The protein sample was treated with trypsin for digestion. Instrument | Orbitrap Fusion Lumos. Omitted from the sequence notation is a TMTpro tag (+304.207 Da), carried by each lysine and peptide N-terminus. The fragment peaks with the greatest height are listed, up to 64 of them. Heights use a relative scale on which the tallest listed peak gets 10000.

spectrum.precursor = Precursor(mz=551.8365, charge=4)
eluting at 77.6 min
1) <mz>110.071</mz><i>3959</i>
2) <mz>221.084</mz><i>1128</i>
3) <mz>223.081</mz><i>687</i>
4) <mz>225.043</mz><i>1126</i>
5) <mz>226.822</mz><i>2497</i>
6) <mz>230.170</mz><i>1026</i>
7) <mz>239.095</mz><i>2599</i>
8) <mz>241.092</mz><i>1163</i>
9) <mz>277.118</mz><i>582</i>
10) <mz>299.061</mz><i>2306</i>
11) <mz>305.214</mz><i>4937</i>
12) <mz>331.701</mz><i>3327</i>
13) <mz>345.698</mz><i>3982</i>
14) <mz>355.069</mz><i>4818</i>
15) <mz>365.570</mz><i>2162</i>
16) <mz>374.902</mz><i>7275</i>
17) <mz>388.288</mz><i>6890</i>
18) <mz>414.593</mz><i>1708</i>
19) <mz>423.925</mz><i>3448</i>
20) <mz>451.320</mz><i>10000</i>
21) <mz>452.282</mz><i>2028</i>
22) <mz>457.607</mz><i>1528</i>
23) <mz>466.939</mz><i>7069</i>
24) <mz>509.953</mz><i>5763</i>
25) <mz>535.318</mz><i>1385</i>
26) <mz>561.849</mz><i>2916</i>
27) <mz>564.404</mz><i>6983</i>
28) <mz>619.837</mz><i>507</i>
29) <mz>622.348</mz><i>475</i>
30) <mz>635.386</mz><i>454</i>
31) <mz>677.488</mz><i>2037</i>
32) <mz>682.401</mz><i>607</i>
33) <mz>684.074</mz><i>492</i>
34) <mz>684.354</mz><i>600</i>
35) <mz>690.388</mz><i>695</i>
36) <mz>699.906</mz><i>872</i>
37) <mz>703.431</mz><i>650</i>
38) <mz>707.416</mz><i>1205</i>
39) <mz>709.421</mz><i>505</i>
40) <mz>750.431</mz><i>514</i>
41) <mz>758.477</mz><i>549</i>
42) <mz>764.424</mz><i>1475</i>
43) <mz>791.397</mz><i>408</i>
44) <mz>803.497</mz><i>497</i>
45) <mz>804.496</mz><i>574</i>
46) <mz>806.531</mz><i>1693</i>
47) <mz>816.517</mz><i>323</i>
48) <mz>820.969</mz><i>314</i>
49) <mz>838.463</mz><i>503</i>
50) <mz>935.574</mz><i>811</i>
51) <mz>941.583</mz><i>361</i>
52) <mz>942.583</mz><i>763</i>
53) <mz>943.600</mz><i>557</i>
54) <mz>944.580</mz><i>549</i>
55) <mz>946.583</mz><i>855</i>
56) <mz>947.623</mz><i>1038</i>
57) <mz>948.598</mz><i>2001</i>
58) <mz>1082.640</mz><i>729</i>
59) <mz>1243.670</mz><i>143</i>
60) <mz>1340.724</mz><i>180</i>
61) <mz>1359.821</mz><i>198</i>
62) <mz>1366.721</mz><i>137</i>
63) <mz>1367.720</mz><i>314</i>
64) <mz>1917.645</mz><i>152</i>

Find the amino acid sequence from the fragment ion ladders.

The precursor's neutral mass is 2203.317 Da, given m/z 551.8365 and charge 4+.

In the y series, reading runs from the C-terminus and begins at water plus a proton (19.018):
y1 451.320: +432.302 = K(+304.21)
y2 564.404: +113.084 = L/I
y3 677.488: +113.084 = L/I
y4 806.531: +129.043 = E
y5 935.574: +129.043 = E
y6 1082.640: +147.066 = F
From the end of the y ladder to the whole peptide (MH+): 1121.68 = residues left unassigned

b ladder (N-terminus first), start = proton (1.007):
b1 452.282: +451.275 = F with the terminal +304.21
b3 690.388: +238.106 = a gap (could be H + T, in either order)

Joining the ladders at b 690.388 and y 1082.640: 432.30 = K(+304.21)

These steps get as far as F(238.106 Da)KFEELLK, leaving the gaps open. L = Leu or Ile.

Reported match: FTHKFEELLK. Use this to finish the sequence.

TH accounts for the 238.106 gap (calc. 238.107).
Calculated mass 2203.319 Da; observed 2203.317 Da.

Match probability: 0.99
Ions assigned: 110.071 (imm(H)); 277.118 (internal FE); 305.214 (intact tag); 345.698 (b_3^2); 374.902 (b_4^3); 423.925 (b_5^3); 451.320 (y_1); 452.282 (b_1); 466.939 (b_6^3); 509.953 (b_7^3); 535.318 (b_2-18); 561.849 (b_4^2); 564.404 (y_2); 635.386 (b_5^2); 677.488 (y_3); 690.388 (b_3); 699.906 (b_6^2); 709.421 (internal KFE); 764.424 (b_7^2); 806.531 (y_4); 820.969 (b_8^2); 838.463 (internal KFEE); 935.574 (y_5); 1082.640 (y_6)